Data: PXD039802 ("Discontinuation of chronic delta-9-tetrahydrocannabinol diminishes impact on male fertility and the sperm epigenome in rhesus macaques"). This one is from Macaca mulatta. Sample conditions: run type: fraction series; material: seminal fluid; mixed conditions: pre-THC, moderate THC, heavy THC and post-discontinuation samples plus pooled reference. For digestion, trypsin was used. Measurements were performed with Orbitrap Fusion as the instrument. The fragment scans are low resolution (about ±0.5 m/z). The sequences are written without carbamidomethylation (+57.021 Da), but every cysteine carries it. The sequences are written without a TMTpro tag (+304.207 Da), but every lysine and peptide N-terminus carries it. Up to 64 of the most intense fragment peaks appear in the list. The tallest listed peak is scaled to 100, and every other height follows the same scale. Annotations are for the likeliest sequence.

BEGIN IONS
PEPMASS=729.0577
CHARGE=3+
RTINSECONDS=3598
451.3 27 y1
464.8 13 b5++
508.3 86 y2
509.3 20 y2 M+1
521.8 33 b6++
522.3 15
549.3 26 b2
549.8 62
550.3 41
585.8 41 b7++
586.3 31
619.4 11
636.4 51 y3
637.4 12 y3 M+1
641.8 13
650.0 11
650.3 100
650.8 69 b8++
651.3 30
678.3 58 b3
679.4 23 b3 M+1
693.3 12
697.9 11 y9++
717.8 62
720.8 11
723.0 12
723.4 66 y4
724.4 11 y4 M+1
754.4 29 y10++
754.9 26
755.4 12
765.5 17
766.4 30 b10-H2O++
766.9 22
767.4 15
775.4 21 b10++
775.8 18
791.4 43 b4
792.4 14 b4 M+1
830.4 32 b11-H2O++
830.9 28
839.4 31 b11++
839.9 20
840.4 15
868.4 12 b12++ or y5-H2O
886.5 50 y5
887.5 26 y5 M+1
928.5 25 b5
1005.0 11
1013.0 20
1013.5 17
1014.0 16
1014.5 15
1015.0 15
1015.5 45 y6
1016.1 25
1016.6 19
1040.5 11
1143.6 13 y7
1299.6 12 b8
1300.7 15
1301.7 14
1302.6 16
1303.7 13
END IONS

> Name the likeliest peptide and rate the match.
MIELHNQEYSQGK 99%

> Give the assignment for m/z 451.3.
For m/z 451.3, the assignment is y1: the last residue (K), charge 1+.

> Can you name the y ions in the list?
y1, y2, y3, y4, y5, y6, y7, y9 and y10.

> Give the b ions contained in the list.
b2, b3, b4, b5, b6, b7, b8, b10 and b11.

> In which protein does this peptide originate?
Cathepsin L1 preproprotein (CTSL1, H9EX37), residues 58 to 70 (not unique: other genes encoding it, 2).